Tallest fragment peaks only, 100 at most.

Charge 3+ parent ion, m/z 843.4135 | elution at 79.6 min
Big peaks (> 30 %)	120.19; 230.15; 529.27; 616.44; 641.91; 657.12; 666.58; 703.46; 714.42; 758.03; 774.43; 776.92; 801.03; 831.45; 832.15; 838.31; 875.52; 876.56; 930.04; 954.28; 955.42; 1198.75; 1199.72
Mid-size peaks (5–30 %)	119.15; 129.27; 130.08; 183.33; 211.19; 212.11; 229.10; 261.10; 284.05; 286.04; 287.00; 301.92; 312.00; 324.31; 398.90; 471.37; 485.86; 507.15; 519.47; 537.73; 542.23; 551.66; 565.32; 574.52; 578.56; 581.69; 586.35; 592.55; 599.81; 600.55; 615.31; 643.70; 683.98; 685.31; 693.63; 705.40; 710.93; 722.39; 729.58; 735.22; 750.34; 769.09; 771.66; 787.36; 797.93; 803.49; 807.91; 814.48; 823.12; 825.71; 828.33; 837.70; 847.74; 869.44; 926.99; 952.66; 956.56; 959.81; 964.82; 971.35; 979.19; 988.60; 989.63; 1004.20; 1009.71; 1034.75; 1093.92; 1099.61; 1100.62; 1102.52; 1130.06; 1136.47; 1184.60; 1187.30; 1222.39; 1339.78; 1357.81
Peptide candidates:
1. MREGGFFEFQTPILTASSPEGAR | 99%
Monoisotopic mass: 2527.2166 Da; Precursor error: +0.8 ppm; Matched intensity: 23%; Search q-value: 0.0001; Protein match: Aspartate--tRNA(Asp/Asn) ligase (aspS, B7KN33); Taxon: Methylorubrum extorquens; Neutral mass: 2527.219 Da
Annotated peaks: 120.19 (immonium F) | 529.27 (y5) | 551.66 (y11^2 or b9^2) | 616.44 (y6) | 657.12 (b11-18^2) | 703.46 (y7) | 714.42 (y14^2 or b12^2) | 774.43 (y8) | 837.70 (p-18^3) | 875.52 (y9) | 988.60 (y10) | 1198.75 (y12) | 1199.72 (y12 isotope)

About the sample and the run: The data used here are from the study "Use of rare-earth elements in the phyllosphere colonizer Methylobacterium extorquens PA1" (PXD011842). This sample is of Methylorubrum extorquens PA1 origin. Experimental condition: strain: PA1; material: bacterial cells; setting: in planta (Arabidopsis thaliana phyllosphere). The protein sample was treated with trypsin for digestion. MS2 spectra: HCD, acquired on Orbitrap Fusion. MS2 resolution: low (0.5 m/z tolerance).